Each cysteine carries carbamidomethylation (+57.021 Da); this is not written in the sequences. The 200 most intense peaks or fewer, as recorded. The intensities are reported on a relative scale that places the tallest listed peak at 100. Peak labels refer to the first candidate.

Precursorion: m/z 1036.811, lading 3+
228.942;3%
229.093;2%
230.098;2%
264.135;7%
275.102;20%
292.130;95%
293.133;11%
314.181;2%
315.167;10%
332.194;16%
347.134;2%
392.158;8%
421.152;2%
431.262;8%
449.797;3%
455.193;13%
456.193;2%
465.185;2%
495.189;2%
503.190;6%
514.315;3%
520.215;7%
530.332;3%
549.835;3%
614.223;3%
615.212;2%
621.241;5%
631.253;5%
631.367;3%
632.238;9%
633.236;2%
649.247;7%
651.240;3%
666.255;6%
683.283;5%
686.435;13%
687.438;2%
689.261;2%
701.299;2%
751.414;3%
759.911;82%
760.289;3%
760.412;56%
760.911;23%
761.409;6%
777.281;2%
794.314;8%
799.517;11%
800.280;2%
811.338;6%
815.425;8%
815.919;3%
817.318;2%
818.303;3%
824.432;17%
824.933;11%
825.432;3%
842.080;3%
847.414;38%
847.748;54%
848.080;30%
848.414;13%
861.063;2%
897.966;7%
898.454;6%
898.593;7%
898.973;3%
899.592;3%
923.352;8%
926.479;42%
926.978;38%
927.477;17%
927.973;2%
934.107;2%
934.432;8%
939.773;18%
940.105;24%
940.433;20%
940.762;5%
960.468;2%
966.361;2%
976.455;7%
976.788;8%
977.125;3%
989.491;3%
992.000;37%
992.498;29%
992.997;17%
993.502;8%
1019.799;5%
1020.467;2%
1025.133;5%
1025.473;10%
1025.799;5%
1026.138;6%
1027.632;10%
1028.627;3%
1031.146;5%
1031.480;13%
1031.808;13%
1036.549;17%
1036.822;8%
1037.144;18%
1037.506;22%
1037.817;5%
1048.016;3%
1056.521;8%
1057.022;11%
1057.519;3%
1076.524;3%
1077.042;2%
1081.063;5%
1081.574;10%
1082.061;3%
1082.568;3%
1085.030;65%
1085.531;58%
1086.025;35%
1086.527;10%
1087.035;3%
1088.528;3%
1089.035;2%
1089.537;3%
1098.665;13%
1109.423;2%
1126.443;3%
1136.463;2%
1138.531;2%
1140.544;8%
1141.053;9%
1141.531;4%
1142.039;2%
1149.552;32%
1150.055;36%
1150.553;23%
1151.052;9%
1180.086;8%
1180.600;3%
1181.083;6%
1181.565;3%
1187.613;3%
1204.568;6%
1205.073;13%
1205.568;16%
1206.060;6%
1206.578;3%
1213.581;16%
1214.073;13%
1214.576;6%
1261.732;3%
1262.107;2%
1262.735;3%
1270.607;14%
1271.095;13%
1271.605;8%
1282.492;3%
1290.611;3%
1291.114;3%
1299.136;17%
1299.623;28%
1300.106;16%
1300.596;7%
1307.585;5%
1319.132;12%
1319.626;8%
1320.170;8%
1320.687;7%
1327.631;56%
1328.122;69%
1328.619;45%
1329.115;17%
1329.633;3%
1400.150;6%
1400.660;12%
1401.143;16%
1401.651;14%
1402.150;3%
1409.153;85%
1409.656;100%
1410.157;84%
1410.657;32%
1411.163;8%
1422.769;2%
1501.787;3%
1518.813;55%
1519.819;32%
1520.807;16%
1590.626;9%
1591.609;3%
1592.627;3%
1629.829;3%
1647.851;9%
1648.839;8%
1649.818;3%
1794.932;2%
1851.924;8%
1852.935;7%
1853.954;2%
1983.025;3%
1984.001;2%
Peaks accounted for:
  332.19 y3
  431.26 y4
  530.33 y5
  686.44 y6
  799.52 y7
  898.59 y8
  449.80 y8^2+
  1027.63 y9
  514.32 y9^2+
  1098.67 y10
  549.84 y10^2+
  1261.73 y11
  631.37 y11^2+
  1518.81 y13
  759.91 y13^2+
  1647.85 y14
  824.43 y14^2+
  1794.93 y15
  897.97 y15^2+
  926.48 y16^2+
  992.00 y17^2+
  1056.52 y18^2+
  1085.03 y19^2+
  1149.55 y20^2+
  1213.58 y21^2+
  1270.61 y22^2+
  1327.63 y24^2+
  1409.15 y25^2+
  939.77 y25^3+
  292.13 b2
  455.19 b3
  683.28 b6
  811.34 b7
  1126.44 b10
  1590.63 b14
  314.18 y3-18
  315.17 y3-17
  1501.79 y13-17
  1629.83 y14-18
  815.43 y14-18^2+
  1048.02 y18-17^2+
  1076.52 y19-17^2+
  1140.54 y20-18^2+
  1204.57 y21-18^2+
  1205.07 y21-17^2+
  1290.61 y23-17^2+
  1400.15 y25-18^2+
  275.10 b2-17
  495.19 b4-17
  666.26 b6-17
  794.31 b7-17
  923.35 b8-17
  1109.42 b10-17
  264.14 a2
  1031.15 parent-17^3+
  229.09 internal-GGN
  392.16 internal-YGGN
  421.15 internal-PCY
  465.19 internal-EMGF
  293.13 b2 iso1
  456.19 b3 iso1
  687.44 y6 iso1
  760.41 y13^2+ iso1
  760.91 y13^2+ iso2
  761.41 y13^2+ iso3
  815.92 y14-18^2+ iso1
  824.93 y14^2+ iso1
  825.43 y14^2+ iso2
  899.59 y8 iso1
  926.98 y16^2+ iso1
  927.48 y16^2+ iso2
  927.97 y16^2+ iso3
  940.11 y25^3+ iso1
  940.43 y25^3+ iso2
  940.76 y25^3+ iso3
  992.50 y17^2+ iso1
  993.00 y17^2+ iso2
  993.50 y17^2+ iso3
  1028.63 y9 iso1
  1031.48 parent-17^3+ iso1
  1031.81 parent-17^3+ iso2
  1057.02 y18^2+ iso1
  1057.52 y18^2+ iso2
  1085.53 y19^2+ iso1
  1086.03 y19^2+ iso2
  1086.53 y19^2+ iso3
  1141.05 y20-18^2+ iso1
  1150.06 y20^2+ iso1
  1150.55 y20^2+ iso2
  1151.05 y20^2+ iso3
  1205.57 y21-17^2+ iso1
  1206.06 y21-17^2+ iso2
  1214.07 y21^2+ iso1
  1214.58 y21^2+ iso2
  1262.74 y11 iso1
  1291.11 y23-17^2+ iso1
  1328.12 y24^2+ iso1
  1328.62 y24^2+ iso2
  1329.12 y24^2+ iso3
  1400.66 y25-18^2+ iso1
  1409.66 y25^2+ iso1
  1410.16 y25^2+ iso2
  1410.66 y25^2+ iso3
  1519.82 y13 iso1
Potential peptides:
1) YQYGGNQEGEMGFEPCYAEVLRVVQGK - 0.99
Mods: only the fixed ones; Elemental formula: C136H202N36O44S2; Matched intensity: 73%; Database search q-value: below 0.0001; Measured neutral mass: 3107.411 Da; Order not fixed by the main ion series: Y1-Q2, P15-C16, Q25-K27

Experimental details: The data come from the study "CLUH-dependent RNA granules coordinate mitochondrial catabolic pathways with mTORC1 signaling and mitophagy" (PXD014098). Organism of origin: Mus musculus. The sample: material: primary hepatocytes; genotype: liver-specific Cluh knockout. The digestion used trypsin. Which instrument and fragmentation? Q Exactive and HCD.